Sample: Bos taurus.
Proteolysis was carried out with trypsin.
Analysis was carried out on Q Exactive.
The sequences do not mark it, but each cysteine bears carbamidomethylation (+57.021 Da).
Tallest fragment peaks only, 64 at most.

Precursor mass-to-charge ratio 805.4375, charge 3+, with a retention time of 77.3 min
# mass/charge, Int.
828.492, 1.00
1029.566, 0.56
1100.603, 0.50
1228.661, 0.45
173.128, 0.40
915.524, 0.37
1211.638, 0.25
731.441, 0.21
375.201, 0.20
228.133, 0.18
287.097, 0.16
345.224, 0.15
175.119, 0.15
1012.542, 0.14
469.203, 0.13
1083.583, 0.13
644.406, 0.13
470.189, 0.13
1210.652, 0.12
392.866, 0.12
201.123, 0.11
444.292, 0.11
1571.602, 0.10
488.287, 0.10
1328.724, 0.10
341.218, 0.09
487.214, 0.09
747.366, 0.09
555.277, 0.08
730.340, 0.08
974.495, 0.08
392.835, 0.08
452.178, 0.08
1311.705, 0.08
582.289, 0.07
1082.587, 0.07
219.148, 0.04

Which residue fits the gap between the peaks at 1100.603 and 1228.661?
A gap of 128.058 fits glutamine (Q), residue mass 128.059.

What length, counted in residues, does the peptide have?
23 residues.

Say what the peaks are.
173.128 is a2, 175.119 is y1, 201.123 is b2, 228.133 is internal-VQ, 287.097 is internal-DNG, 341.218 is internal-VQL, 345.224 is y3, 375.201 is internal-FVQ, 444.292 is y4, 469.203 is b5-H2O, 470.189 is b5-NH3, 487.214 is b5, 488.287 is internal-IFVQ, 582.289 is b6-H2O, 644.406 is y6, 730.340 is b7-NH3, 731.441 is y7, 747.366 is b7, 828.492 is y8, 915.524 is y9, 974.495 is b9, 1012.542 is y10-NH3, 1029.566 is y10, 1082.587 is y11-H2O, 1083.583 is y11-NH3, 1100.603 is y11, 1210.652 is y12-H2O, 1211.638 is y12-NH3, 1228.661 is y12

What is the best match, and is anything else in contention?
SIDNGIFVQLVQANSPSSLVGLR
Confidence: 99%
Close rivals: none

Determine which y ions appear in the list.
y1, y3, y4, y6, y7, y8, y9, y10, y11 and y12.

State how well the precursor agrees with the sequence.
The mass error is -2.4 ppm, as the calculated m/z is 805.4395.

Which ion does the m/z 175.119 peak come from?
Assignment for m/z 175.119: y1, i.e. the last residue (R), charge 1+.

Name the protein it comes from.
Syndecan binding protein (SDCBP, A0AAA9SP21), residues 193 to 215.